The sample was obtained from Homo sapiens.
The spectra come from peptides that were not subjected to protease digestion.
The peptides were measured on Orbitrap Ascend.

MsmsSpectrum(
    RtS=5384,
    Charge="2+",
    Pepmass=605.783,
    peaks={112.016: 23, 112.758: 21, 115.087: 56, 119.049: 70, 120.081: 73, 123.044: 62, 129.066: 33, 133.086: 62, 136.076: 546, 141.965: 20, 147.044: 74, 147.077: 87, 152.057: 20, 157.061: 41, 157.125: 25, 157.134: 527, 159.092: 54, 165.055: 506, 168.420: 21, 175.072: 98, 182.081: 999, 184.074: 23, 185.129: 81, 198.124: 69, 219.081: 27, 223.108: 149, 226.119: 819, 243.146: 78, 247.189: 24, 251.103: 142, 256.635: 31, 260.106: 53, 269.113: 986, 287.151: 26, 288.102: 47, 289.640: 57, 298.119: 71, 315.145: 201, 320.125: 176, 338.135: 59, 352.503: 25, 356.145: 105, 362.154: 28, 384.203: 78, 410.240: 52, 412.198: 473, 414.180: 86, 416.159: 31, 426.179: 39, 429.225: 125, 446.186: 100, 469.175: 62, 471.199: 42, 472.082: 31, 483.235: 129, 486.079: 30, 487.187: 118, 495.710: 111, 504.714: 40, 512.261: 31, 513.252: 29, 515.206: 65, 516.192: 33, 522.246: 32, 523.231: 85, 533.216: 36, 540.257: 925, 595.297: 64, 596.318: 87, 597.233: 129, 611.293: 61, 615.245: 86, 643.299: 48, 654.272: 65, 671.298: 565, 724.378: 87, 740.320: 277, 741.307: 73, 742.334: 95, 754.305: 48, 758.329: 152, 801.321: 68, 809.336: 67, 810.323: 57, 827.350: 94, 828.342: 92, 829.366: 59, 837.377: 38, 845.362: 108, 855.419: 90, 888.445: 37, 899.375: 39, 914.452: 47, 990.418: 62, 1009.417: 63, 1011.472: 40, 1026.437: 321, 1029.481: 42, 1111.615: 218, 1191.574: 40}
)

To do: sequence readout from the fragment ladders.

A precursor at m/z 605.783 with charge 2+ means a neutral mass of 1209.551 Da.

Reading the y ions from the C-terminus, with water plus a proton (19.018) as the start:
y1 182.081: +163.063 = Y
y2 269.113: +87.032 = S
y3 356.145: +87.032 = S
y4 487.187: +131.042 = M
y5 615.245: +128.058 = Q
y6 801.321: +186.076 = W
y8 1026.437: +225.116 = possibly P + Q (order not shown)
Last y -> MH+ (whole peptide): 184.12 = possibly A + L/I (order not shown)

b series, read from the N-terminus, starting from a proton (1.007):
b2 185.129: +184.122 = possibly A + L/I (order not shown)
b4 410.240: +225.111 = possibly P + Q (order not shown)
b5 596.318: +186.078 = W
b6 724.378: +128.060 = Q
b7 855.419: +131.041 = M
b9 1029.481: +174.062 = possibly A + C, or S + S (order not shown)
Spacing between the final b ion and MH+ minus water: 163.07 = Y

Partial sequence: <184.122><225.111>WQMSSY.

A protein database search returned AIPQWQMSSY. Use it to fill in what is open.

AI weighs 184.121, for the gap of 184.122.
PQ weighs 225.111, for the gap of 225.111.
Total: 1209.549 Da calculated, 1209.551 Da from the precursor.

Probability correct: 0.99
Marked peaks: y1 = 182.081 | y2 = 269.113 | int. PQWQ = 540.257 | int. PQWQM = 671.298 | Y immonium = 136.076 | a2 = 157.134 | int. PQW = 412.198 | y8 = 1026.437 | int. PQWQMS = 758.329 | y2-H2O = 251.103 | y5-H2O = 597.233 | y4 = 487.187 | y3 = 356.145 | int. WQM = 446.186 | b7 = 855.419 | b6 = 724.378 | b5 = 596.318 | y5 = 615.245 | b2 = 185.129 | y6 = 801.321 | y8-NH3 = 1009.417 | y4-H2O = 469.175 | y3-H2O = 338.135 | W immonium = 159.092 | b4 = 410.240 | b9 = 1029.481 | b9-H2O = 1011.472 | int. WQMS = 533.216